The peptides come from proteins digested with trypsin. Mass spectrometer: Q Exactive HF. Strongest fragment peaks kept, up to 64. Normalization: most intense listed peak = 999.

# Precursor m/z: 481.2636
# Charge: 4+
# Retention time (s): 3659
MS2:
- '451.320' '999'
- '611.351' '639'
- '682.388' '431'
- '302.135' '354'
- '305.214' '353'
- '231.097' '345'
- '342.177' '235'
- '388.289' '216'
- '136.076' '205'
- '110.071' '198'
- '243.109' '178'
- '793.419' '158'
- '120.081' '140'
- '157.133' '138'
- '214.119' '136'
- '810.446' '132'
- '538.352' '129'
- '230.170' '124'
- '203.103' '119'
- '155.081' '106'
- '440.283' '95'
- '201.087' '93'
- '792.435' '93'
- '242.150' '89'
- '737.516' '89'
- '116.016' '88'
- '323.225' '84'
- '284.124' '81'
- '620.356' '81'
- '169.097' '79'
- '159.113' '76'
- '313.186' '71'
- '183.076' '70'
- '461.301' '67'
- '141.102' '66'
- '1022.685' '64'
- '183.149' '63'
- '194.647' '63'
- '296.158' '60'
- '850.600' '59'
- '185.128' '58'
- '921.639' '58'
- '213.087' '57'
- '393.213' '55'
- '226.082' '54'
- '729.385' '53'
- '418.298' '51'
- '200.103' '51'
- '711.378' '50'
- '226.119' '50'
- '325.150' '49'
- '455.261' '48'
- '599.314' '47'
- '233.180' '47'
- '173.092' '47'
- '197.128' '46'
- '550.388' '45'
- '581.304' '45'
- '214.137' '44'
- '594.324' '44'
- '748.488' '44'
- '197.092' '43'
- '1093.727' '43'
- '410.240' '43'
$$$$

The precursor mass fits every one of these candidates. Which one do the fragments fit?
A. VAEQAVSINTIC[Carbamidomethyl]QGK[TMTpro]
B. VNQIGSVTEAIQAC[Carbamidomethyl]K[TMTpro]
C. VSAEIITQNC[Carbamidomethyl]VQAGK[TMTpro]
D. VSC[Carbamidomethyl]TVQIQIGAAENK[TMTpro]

VNQIGSVTEAIQAC[Carbamidomethyl]K[TMTpro], labeled B. Matched b and y fragment ions: 2 for A, 8 for B, 1 for C and 1 for D.

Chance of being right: 0.99
Ions assigned: y1 at 451.32 | y2 at 611.35 | y3 at 682.39 | y4 at 810.45 | b2 at 214.12 | b3 at 342.18 | b4 at 455.26 | b6 at 599.31 | y2-17 at 594.32 | y4-18 at 792.44 | y4-17 at 793.42 | b2-17 at 197.09 | b3-17 at 325.15 | b6-18 at 581.30 | internal TEA-18 at 284.12 | internal TEA at 302.14 | internal AIQ at 313.19 | whole tag at 305.21